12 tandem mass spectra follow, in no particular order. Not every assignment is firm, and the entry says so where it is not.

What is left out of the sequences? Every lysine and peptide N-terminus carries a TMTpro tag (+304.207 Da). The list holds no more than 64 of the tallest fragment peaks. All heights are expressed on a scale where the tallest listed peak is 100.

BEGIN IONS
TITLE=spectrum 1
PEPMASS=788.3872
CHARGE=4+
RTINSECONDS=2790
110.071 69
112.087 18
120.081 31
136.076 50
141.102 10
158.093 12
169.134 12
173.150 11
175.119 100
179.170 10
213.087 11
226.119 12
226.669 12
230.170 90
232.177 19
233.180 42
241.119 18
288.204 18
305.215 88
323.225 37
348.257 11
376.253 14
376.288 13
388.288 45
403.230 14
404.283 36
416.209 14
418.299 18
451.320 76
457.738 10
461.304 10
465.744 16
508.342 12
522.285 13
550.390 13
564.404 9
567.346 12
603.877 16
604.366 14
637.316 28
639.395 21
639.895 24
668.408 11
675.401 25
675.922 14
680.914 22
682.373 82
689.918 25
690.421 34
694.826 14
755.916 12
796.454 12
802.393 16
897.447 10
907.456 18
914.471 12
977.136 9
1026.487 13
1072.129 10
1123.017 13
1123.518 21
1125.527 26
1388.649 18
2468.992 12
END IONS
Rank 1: VYDPKNEEDDM(ox)VEMEEERLR - 45%; VYDPKNEEDDMVEM(ox)EEERLR - 45%
The peaks do not settle the modification site.
Protein's organism: Homo sapiens
Fragment annotation for the first candidate: 112.087 R-NH3 immonium; 136.076 Y immonium; 158.093 y1-NH3; 175.119 y1; 288.204 y2; 305.215 whole tag; 376.288 a1; 404.283 b1; 567.346 b2; 682.373 b3; 907.456 b10(2+); 1388.649 y11-CH4SO

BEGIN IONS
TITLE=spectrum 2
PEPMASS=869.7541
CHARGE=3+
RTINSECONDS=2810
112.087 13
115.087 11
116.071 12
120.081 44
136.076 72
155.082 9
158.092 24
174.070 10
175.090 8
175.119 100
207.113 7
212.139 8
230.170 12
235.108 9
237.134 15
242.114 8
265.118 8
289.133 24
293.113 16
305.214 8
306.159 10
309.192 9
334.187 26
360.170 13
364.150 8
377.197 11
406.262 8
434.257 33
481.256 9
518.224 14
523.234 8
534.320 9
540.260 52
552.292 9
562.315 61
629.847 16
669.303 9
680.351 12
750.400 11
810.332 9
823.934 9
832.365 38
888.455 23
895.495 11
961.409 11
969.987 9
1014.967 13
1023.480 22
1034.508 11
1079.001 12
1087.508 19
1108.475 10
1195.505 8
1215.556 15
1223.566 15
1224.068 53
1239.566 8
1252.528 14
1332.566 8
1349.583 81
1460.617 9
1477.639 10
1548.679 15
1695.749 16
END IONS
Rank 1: EQPPRFAQPGSFEYEYAMR - 99%
Calculated mass: 2606.2548 Da | Protein's organism: Homo sapiens
Fragment annotation: 112.087 R-NH3 immonium; 120.081 F immonium; 136.076 Y immonium; 155.082 int(PG); 158.092 y1-NH3; 175.119 y1; 207.113 int(SF-CO); 235.108 int(SF); 242.114 int(PGS); 265.118 int(EY-CO); 289.133 y2-NH3; 293.113 int(EY); 305.214 whole tag; 306.159 y2; 360.170 y3-NH3; 364.150 int(SFE); 377.197 y3; 406.262 a1; 434.257 b1; 518.224 int(PGSFE); 523.234 y4-NH3; 534.320 a2; 540.260 y4; 562.315 b2; 629.847 b8(2+); 669.303 y5; 750.400 b11(2+); 823.934 b12(2+); 832.365 y6; 888.455 b13(2+); 895.495 b5-NH3; 961.409 y7; 969.987 b14(2+); 1014.967 y17-NH3(2+); 1023.480 y17(2+); 1034.508 b15(2+); 1079.001 y18-NH3(2+); 1087.508 y18(2+); 1108.475 y8; 1195.505 y9; 1252.528 y10; 1332.566 y11-NH3; 1349.583 y11; 1460.617 y12-NH3; 1477.639 y12; 1548.679 y13; 1695.749 y14

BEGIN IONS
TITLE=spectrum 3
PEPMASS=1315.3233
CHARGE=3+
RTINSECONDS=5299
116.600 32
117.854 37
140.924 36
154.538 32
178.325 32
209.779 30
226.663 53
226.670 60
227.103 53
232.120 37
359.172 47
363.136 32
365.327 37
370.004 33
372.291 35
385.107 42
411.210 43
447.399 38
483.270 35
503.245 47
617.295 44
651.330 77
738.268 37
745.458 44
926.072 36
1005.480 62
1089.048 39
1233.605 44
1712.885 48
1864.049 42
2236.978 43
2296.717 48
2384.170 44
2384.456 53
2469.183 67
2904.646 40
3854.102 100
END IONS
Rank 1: GSDSPAADVEIEYVTEEPEIYEPNFIFFK - 60%
Fragment annotation: 651.330 b4; 745.458 y3; 1005.480 b8; 1233.605 b10

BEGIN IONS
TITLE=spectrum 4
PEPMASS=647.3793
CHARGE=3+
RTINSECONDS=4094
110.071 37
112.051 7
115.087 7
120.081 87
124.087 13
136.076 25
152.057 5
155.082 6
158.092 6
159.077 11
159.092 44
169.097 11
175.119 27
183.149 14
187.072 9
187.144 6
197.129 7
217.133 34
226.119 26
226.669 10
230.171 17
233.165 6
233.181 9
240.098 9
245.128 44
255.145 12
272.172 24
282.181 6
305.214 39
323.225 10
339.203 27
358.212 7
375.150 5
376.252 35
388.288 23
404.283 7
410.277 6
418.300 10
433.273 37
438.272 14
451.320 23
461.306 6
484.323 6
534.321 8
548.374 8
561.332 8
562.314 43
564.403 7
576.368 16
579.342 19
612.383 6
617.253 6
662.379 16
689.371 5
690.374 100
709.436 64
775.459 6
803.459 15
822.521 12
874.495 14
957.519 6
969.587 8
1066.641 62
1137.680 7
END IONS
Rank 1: AGEQLAPFLPQLVPR - 99%
Calculated mass: 1939.1216 Da | Protein's organism: Homo sapiens
Fragment annotation: 120.081 F immonium; 158.092 y1-NH3; 159.077 int(GE-CO); 169.097 int(AP); 175.119 y1; 187.072 int(GE); 197.129 int(VP); 217.133 int(PF-CO); 226.119 int(PQ); 245.128 int(PF); 255.145 y2-NH3; 272.172 y2; 282.181 int(LAP); 305.214 whole tag; 339.203 int(LPQ); 358.212 int(PFL); 376.252 b1; 433.273 b2; 438.272 int(PQLV); 484.323 y4; 534.321 a3; 562.314 b3; 612.383 y5; 662.379 a4; 690.374 b4; 709.436 y6; 775.459 a5; 803.459 b5; 822.521 y7; 874.495 b6; 969.587 y8; 1066.641 y9; 1137.680 y10

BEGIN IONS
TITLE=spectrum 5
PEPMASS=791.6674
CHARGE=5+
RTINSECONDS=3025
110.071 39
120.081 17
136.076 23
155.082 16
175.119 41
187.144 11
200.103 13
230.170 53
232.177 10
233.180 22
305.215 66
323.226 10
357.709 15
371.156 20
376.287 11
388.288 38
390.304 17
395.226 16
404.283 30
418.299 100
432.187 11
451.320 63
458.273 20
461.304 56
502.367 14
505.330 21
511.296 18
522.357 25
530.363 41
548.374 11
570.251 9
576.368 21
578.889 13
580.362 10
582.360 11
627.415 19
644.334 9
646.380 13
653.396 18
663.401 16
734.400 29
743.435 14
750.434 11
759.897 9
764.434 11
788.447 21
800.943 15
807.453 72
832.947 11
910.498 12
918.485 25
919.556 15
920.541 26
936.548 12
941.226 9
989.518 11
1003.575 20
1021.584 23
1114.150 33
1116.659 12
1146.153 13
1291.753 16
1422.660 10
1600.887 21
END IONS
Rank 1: VTASSGITIPKPPKPPDKPLM(ox)PYMR - 55%; VTASSGITIPKPPKPPDKPLMPYM(ox)R - 35%
The peaks do not settle the modification site.
Protein's organism: Homo sapiens
Fragment annotation for the first candidate: 136.076 Y immonium; 175.119 y1; 305.215 whole tag; 376.287 a1; 404.283 b1; 505.330 b2; 548.374 a3; 576.368 b3; 627.415 int(PKP); 663.401 b4; 750.434 b5; 764.434 y14(3+); 800.943 y11-CH4SO(2+); 807.453 b6; 832.947 y11(2+); 920.541 b7; 936.548 int(PPKPPD); 1003.575 b8-H2O; 1021.584 b8; 1114.150 y14-CH4SO(2+); 1116.659 b9-H2O; 1146.153 y14(2+); 1291.753 y8-CH4SO; 1600.887 y11-CH4SO

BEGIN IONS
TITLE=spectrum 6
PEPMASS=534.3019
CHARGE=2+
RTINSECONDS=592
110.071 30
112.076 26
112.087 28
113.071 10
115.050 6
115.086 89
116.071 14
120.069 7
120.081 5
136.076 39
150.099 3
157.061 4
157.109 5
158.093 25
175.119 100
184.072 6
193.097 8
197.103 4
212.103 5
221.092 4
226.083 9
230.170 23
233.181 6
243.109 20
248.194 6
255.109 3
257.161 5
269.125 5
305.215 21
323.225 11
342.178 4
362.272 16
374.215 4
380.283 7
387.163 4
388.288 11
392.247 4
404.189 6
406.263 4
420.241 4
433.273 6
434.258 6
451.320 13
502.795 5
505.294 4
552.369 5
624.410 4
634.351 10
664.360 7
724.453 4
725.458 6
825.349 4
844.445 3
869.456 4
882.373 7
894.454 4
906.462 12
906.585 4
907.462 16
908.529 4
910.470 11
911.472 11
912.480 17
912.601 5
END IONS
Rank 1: EASTTVR - 90%
Calculated mass: 1066.5943 Da
Fragment annotation: 112.087 R-NH3 immonium; 157.109 y1-H2O; 158.093 y1-NH3; 175.119 y1; 257.161 y2-NH3; 305.215 whole tag; 406.263 a1; 434.258 b1; 505.294 b2; 634.351 y6

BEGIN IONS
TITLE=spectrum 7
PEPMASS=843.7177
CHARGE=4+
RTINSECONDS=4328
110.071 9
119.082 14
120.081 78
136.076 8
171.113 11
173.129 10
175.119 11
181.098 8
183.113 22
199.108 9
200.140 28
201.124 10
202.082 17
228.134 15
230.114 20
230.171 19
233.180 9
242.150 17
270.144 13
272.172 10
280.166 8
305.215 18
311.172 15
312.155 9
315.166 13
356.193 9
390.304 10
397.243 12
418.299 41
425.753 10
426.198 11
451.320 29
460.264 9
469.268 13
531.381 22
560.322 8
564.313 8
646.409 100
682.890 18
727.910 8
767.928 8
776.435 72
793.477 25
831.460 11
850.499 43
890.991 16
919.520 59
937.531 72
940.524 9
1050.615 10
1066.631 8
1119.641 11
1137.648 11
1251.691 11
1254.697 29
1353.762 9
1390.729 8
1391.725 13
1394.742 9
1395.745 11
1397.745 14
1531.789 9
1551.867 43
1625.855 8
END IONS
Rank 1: LLDFGSLSNLQVTQPTVGMNFKTPR - 99%
Calculated mass: 3370.8568 Da | Protein's organism: Homo sapiens
Fragment annotation: 120.081 F immonium; 171.113 int(PT-CO); 173.129 int(SL-CO); 175.119 y1; 181.098 int(PT-H2O); 183.113 int(SL-H2O); 199.108 int(PT); 200.140 int(NL-CO); 201.124 int(SL); 202.082 int(SN); 228.134 int(NL); 230.114 int(TQ); 242.150 int(LQ); 272.172 y2; 305.215 whole tag; 315.166 int(LSN); 356.193 y3-NH3; 390.304 a1; 418.299 b1; 531.381 b2; 646.409 b3; 727.910 y10(2+); 767.928 y11-NH3(2+); 776.435 y11(2+); 793.477 b4; 831.460 y12-H2O(2+); 850.499 b5; 890.991 y13(2+); 919.520 b6-H2O; 937.531 b6; 940.524 y14(2+); 1050.615 b7; 1066.631 y6; 1119.641 b8-H2O; 1137.648 b8; 1251.691 b9; 1254.697 y8; 1353.762 y9; 1551.867 y11

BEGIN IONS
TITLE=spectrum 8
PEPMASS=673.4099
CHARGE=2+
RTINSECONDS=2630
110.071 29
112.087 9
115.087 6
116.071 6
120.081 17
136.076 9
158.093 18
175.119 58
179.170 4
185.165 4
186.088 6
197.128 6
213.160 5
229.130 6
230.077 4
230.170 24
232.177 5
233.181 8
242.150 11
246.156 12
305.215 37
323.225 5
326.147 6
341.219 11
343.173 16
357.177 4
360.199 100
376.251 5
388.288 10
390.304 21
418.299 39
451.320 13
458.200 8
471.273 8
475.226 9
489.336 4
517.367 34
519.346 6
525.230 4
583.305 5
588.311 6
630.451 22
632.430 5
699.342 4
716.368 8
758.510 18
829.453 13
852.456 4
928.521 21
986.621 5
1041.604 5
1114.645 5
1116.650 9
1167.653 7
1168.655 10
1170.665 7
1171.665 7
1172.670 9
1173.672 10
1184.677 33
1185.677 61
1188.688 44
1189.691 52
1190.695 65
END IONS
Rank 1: IVLQIDNAR - 99%
Calculated mass: 1344.8050 Da
Fragment annotation: 112.087 R-NH3 immonium; 158.093 y1-NH3; 175.119 y1; 185.165 int(VL-CO); 186.088 int(NA); 213.160 int(VL); 229.130 y2-NH3; 230.077 int(DN); 242.150 int(LQ); 246.156 y2; 305.215 whole tag; 341.219 int(VLQ); 343.173 y3-NH3; 357.177 int(QID); 360.199 y3; 390.304 a1; 418.299 b1; 458.200 y4-NH3; 475.226 y4; 517.367 b2; 588.311 y5; 630.451 b3; 699.342 y6-NH3; 716.368 y6; 758.510 b4; 829.453 y7; 928.521 y8; 986.621 b6

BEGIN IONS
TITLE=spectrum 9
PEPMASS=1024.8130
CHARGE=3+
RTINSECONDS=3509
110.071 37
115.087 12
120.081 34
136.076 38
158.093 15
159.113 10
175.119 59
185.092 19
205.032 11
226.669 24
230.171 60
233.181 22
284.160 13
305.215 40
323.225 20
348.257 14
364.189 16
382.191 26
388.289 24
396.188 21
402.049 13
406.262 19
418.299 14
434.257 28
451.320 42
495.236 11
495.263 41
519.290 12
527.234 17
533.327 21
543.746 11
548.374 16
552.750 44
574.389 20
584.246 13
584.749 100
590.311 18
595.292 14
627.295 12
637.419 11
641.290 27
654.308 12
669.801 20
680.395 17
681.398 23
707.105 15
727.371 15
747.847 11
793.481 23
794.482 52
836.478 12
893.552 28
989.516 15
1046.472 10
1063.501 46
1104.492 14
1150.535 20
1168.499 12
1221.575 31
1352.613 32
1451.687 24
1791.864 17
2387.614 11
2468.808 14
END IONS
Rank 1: SM(ox)DHFDDIGPSVVMASPGMMQSGLSR - 99%
Calculated mass: 3071.4145 Da | Protein's organism: Homo sapiens
Fragment annotation: 110.071 H immonium; 120.081 F immonium; 158.093 y1-NH3; 175.119 y1; 284.160 int(PSV); 305.215 whole tag; 396.188 b4(2+); 519.290 y5; 527.234 b6(2+); 584.749 b7(2+); 590.311 b3-CH4SO; 641.290 b8(2+); 654.308 b3; 669.801 b9(2+); 727.371 b4-CH4SO; 1046.472 y10-NH3; 1063.501 y10; 1104.492 b7-CH4SO; 1150.535 y11; 1168.499 b7; 1221.575 y12; 1352.613 y13; 1451.687 y14; 1791.864 y18

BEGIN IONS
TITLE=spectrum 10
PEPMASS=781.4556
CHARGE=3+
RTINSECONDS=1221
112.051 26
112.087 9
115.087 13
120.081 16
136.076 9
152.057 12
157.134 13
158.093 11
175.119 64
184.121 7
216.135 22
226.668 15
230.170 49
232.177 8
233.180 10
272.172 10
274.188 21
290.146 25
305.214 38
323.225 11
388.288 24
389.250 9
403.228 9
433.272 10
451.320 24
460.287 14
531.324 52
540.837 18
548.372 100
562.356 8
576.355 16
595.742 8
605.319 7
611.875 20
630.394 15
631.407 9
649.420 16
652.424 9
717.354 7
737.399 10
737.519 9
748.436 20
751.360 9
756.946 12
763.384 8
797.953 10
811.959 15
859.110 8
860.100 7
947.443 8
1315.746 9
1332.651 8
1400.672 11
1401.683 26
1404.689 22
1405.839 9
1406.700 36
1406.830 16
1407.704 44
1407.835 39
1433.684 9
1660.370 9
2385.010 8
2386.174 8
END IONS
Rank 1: KGQGTAATGNQATPK - 99%
Calculated mass: 2341.3535 Da | Protein's organism: Homo sapiens
Fragment annotation: 305.214 whole tag; 451.320 y1; 540.837 b5(2+); 548.372 y2; 576.355 b6(2+); 611.875 b7(2+); 631.407 y3-H2O; 649.420 y3; 737.519 b1; 811.959 b11(2+)

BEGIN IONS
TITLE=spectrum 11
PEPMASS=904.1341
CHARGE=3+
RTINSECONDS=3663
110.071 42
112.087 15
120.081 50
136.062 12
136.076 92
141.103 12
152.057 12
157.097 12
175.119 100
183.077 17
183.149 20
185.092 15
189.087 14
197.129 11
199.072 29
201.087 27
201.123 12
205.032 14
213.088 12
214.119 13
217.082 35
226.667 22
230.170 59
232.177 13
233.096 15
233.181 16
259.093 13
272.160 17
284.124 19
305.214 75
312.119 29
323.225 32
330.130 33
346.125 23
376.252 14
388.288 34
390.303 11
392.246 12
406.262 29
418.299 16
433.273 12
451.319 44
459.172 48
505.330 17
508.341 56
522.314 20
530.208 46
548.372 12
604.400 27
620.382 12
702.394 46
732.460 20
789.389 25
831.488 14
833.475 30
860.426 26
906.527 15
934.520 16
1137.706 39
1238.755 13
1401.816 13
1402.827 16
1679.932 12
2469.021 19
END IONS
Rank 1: SLVQDSLSTNSSDLVAPSPDAFR - 90%
Calculated mass: 2709.3782 Da | Protein's organism: Homo sapiens
Fragment annotation: 112.087 R-NH3 immonium; 120.081 F immonium; 175.119 y1; 305.214 whole tag; 392.246 b1; 505.330 b2; 604.400 b3; 732.460 b4; 789.389 y7; 860.426 y8; 906.527 a6; 934.520 b6

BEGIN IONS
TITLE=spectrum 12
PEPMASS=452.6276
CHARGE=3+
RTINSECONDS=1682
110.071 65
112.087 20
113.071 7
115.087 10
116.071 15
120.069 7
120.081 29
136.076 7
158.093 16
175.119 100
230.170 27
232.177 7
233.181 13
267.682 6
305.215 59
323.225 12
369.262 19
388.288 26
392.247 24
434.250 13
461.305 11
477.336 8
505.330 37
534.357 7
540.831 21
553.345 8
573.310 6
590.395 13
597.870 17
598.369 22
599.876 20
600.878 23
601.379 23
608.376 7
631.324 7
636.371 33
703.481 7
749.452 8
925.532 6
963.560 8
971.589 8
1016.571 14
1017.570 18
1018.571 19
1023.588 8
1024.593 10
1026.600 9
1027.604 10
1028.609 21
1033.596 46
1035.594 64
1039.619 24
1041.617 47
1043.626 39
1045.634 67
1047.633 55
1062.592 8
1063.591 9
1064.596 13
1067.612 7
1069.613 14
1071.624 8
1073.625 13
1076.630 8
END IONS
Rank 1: SIILTHVIR - 45%
Fragment annotation: 110.071 H immonium; 112.087 R-NH3 immonium; 158.093 y1-NH3; 175.119 y1; 305.215 whole tag; 369.262 y3-H2O; 392.247 b1; 477.336 a2; 505.330 b2

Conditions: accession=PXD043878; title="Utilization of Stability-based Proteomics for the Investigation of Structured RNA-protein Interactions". The sample material stems from Homo sapiens. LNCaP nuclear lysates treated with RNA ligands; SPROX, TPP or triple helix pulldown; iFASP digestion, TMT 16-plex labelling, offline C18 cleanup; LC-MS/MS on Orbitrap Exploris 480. The sample: strain: LNCaP; material: nuclear lysate. The proteins were cleaved with trypsin. Fragmentation was carried out by HCD, with Orbitrap Exploris 480 as the instrument.